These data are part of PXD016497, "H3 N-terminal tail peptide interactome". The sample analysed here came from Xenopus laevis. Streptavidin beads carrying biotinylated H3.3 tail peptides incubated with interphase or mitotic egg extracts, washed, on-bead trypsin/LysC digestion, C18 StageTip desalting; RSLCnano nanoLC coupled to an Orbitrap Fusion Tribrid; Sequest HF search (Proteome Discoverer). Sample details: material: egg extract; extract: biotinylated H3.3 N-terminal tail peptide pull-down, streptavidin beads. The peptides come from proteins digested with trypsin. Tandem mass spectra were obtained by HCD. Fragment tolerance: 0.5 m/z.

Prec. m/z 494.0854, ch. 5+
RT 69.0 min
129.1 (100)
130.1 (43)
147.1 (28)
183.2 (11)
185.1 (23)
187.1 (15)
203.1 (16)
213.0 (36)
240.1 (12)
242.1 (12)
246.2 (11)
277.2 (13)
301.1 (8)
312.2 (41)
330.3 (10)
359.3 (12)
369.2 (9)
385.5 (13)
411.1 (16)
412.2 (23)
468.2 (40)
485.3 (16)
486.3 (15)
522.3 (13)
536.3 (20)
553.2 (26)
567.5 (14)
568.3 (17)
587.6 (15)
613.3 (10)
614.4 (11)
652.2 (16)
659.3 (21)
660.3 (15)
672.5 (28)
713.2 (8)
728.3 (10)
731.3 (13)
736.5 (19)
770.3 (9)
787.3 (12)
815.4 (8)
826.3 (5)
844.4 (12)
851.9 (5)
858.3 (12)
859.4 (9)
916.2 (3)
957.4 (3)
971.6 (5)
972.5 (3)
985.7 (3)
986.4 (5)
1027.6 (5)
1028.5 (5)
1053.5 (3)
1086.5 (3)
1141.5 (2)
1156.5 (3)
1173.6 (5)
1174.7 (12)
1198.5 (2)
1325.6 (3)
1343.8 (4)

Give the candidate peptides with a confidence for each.
LKPDVVITEKGISDLAQHYLVK (very strong, 99%)

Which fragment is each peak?
- 129.1: y1-H2O
- 147.1: y1
- 672.5: y12²⁺
- 553.2: b5
- 659.3: y5
- 736.5: y13²⁺
- 652.2: b6
- 277.2: b5²⁺
- 522.3: y4
- 242.1: b2
- 858.3: y7
- 787.3: y6
- 359.3: y3
- 246.2: y2
- 330.3: y5²⁺
- 770.3: y6-NH3
- 1173.6: y10
- 851.9: y15²⁺
- 971.6: y8
- 1343.8: y12
- 972.5: y8 isotope
- 1156.5: y10-NH3
- 957.4: y17²⁺
- 1086.5: y9
- 1325.6: y12-H2O

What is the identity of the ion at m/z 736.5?
The ion y13²⁺ gives the peak at m/z 736.5; it corresponds to the last 13 residues (KGISDLAQHYLVK), charge 2+.

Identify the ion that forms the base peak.
m/z 129.1 is assigned as y1-H2O, that is, the last residue (K), charge 1+ after loss of water.